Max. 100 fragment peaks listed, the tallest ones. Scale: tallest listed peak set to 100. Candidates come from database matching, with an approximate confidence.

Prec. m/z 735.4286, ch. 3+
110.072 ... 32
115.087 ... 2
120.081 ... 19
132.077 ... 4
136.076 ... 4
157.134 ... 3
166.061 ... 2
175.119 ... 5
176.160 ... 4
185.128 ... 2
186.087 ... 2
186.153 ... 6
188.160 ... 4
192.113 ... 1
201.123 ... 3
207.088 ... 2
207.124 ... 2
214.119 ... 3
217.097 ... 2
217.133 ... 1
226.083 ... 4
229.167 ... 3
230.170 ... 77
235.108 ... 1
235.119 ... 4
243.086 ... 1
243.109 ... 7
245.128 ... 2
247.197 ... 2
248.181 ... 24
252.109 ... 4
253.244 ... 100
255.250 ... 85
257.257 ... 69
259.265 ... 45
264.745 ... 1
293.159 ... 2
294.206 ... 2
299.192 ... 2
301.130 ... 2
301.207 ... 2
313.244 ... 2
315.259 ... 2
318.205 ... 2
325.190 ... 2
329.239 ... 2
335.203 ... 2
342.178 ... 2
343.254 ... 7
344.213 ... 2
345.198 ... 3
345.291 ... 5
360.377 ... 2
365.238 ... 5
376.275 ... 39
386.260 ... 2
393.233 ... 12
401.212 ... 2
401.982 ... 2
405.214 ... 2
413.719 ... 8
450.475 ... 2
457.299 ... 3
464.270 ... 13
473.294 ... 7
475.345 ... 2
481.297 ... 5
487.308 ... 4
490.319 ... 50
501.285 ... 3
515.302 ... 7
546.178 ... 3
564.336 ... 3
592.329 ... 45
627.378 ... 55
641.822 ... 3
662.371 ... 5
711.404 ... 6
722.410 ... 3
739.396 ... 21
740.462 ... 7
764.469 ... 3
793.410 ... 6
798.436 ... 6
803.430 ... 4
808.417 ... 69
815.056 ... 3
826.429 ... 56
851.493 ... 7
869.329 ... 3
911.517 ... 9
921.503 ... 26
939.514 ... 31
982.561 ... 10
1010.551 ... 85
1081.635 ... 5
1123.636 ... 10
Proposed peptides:
* (+229.16)-YAQFSLAIVNQIHNK(+229.16) (0.99)
Modified residues: a TMT 6/10/11-plex tag on the N-terminus and a TMT 6/10/11-plex tag on K15; Intensity explained: 60%; Bonds covered: 13 of 14; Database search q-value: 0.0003; Neutral mass: 2203.264 Da
Peak annotations:
immonium H 110.072
immonium F 120.081
immonium Y 136.076
int LA-CO 157.134
int LA 185.128
int SL 201.123
int VN 214.119
int FS-H2O 217.097
tag ion 230.170
int FS 235.108
int NQ 243.109
int HN 252.109
int VNQ 342.178
a1 365.238
y1 376.275
b1 393.233
b2 464.270
y2-NH3 473.294
y2 490.319
a3 564.336
b3 592.329
y3 627.378
a4 711.404
b4 739.396
y4 740.462
a5 798.436
b5-H2O 808.417
b5 826.429
y5-NH3 851.493
a6 911.517
b6-H2O 921.503
b6 939.514
y6 982.561
b7 1010.551
y7 1081.635
b8 1123.636

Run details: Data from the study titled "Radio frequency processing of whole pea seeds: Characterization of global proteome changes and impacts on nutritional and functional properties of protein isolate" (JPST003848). Taxonomy: Lathyrus oleraceus subsp. oleraceus. Experimental condition: material: seed protein isolate. Protease for the digest: trypsin. Acquired on Q Exactive.